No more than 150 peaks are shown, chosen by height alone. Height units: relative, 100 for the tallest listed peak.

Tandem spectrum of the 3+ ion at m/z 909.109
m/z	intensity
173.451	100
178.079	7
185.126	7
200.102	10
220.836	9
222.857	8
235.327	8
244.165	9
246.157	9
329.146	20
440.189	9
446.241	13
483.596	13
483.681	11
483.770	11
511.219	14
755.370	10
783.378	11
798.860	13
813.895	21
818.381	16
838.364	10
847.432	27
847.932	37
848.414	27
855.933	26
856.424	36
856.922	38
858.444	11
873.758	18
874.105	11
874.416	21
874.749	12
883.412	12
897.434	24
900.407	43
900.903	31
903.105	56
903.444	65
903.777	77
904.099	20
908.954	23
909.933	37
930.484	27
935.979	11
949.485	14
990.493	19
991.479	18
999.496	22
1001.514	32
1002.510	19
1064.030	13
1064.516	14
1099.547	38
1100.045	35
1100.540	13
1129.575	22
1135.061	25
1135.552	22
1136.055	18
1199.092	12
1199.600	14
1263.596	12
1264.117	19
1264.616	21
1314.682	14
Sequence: QAEQAAEQREAQAGQQAEEIIAEAR
Estimated probability: 0.99
Chemical formula: C110H181N37O44 | Theoretical neutral mass: 2724.3063 Da | Matched intensity: 44% | Backbone bonds with an ion: 12 of 24 | Taxon: [Clostridium] asparagiforme | Measured neutral mass: 2724.305 Da | Order not shown by the fragments: Q1-A2, Q8-A13, G14-Q15, E18-I21, A22-E23, A24-R25
Fragment assignments: b2 = 200.102 | y2 = 246.157 | b3 = 329.146 | y4 = 446.241 | b5-17 = 511.219 | b15^2 = 798.860 | b8-18 = 838.364 | y16-18^2 = 848.414 | precursor-18^3 = 903.105 | precursor-18^3 isotope = 903.444 | precursor-18^3 2nd isotope = 903.777 | y8 = 930.484 | y18-18^2 = 990.493 | y18^2 = 999.496 | y9 = 1001.514 | y9 isotope = 1002.510 | y19^2 = 1064.030 | y20^2 = 1099.547 | y20^2 isotope = 1100.045 | y20^2 2nd isotope = 1100.540 | y10 = 1129.575 | y21^2 = 1135.061 | y22^2 = 1199.092 | y22^2 isotope = 1199.600 | y23^2 = 1263.596 | y12 = 1314.682

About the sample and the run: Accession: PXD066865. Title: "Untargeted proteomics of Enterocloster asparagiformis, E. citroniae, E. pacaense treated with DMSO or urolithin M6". Conditions of this sample: material: cell lysate; treatment: vehicle (DMSO); time: 4 h. The peptides result from digestion with trypsin. Mass spectrometer: Orbitrap Fusion.